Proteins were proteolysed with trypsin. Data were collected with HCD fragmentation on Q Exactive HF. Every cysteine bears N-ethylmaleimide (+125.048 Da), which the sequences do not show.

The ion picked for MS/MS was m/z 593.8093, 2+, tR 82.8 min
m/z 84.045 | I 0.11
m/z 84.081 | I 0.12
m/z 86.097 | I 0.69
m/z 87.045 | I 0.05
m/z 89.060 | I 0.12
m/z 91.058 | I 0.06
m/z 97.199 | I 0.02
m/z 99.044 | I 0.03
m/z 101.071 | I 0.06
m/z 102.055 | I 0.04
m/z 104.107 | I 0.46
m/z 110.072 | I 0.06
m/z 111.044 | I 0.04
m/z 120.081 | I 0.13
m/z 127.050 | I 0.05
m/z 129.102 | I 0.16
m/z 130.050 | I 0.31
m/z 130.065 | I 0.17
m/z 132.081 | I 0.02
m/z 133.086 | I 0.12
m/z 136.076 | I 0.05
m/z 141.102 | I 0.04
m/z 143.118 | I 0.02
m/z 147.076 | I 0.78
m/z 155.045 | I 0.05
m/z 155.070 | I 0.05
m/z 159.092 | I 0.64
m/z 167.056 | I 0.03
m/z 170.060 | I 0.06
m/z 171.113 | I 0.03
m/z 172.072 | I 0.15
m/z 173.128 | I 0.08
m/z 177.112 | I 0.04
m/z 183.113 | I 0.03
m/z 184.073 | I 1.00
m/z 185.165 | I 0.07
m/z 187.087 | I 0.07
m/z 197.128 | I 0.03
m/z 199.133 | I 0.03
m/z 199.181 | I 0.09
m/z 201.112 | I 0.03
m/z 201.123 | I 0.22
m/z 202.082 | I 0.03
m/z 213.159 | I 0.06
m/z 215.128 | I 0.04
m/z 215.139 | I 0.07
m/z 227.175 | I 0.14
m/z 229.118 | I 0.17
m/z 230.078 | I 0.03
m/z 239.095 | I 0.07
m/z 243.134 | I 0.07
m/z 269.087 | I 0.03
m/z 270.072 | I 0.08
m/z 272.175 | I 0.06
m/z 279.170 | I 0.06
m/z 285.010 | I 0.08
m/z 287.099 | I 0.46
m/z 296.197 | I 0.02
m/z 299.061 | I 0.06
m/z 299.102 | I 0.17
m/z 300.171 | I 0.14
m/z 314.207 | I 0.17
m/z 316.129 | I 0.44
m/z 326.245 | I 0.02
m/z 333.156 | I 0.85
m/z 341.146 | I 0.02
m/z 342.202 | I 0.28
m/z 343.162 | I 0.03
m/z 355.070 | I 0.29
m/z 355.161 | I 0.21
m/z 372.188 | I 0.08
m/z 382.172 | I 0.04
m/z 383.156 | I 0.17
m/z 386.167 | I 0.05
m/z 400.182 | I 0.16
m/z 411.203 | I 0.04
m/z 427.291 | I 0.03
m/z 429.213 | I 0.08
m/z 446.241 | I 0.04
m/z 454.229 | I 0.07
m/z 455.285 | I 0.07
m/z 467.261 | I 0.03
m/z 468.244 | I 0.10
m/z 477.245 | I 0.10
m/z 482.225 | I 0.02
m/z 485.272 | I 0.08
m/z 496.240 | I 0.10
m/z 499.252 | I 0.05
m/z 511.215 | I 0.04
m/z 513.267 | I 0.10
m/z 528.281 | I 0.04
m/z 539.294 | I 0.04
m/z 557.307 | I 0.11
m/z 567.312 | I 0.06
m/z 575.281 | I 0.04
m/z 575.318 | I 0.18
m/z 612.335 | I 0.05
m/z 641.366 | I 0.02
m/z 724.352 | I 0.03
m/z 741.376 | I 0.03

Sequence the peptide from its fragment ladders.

Given a precursor m/z of 593.8093 and a charge of 2+, the neutral mass equals 1185.604 Da.

The y-ion series, read from the C-terminus, with a start of 19.018 (water plus a proton):
y1 147.076: +128.058 = Q
y2 333.156: +186.080 = W
y3 446.241: +113.085 = L/I
y4 575.281: +129.040 = E
From the last y ion to the whole peptide (MH+): 611.33 = an unresolved gap

Here is the b series, read from the N-terminus and starting from a proton (1.007):
b2 172.072: +171.065 = maybe G + N; order not shown
b3 287.099: +115.027 = D
b4 400.182: +113.083 = L/I
b5 513.267: +113.085 = L/I
b6 612.335: +99.068 = V
b7 741.376: +129.041 = E
Beyond the last b ion, up to the whole peptide (MH+, less water): 427.22 = an unresolved gap

These singly charged ions give only part of the sequence: [gap 171.065]DLLVELWQ. Leu and Ile weigh the same, so both are written L.

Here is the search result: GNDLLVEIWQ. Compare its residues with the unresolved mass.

Gap 171.065 -> GN (171.064)
The peptide's calculated mass is 1185.603 Da.

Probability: 99%
Fragment matches:
147.076,y1+
333.156,y2+
446.241,y3+
575.281,y4+
172.072,b2+
287.099,b3+
400.182,b4+
513.267,b5+
612.335,b6+
741.376,b7+
130.050,y1-NH3+
316.129,y2-NH3+
429.213,y3-NH3+
155.045,b2-NH3+
269.087,b3-H2O+
270.072,b3-NH3+
382.172,b4-H2O+
383.156,b4-NH3+
496.240,b5-NH3+
724.352,b7-NH3+
372.188,a4+
485.272,a5+
185.165,internal LV-CO
199.181,internal LL-CO
201.123,internal DL-CO
202.082,internal ND-CO
213.159,internal LV
215.139,internal EI-CO
227.175,internal LL
229.118,internal DL
230.078,internal ND
243.134,internal EI
272.175,internal IW-CO
300.171,internal IW
326.245,internal LLV
342.202,internal DLL
343.162,internal NDL
455.285,internal LLVE
528.281,internal VEIW
84.045,imm(E-H2O)
86.097,imm(L/I)
101.071,imm(Q)
102.055,imm(E)
159.092,imm(W)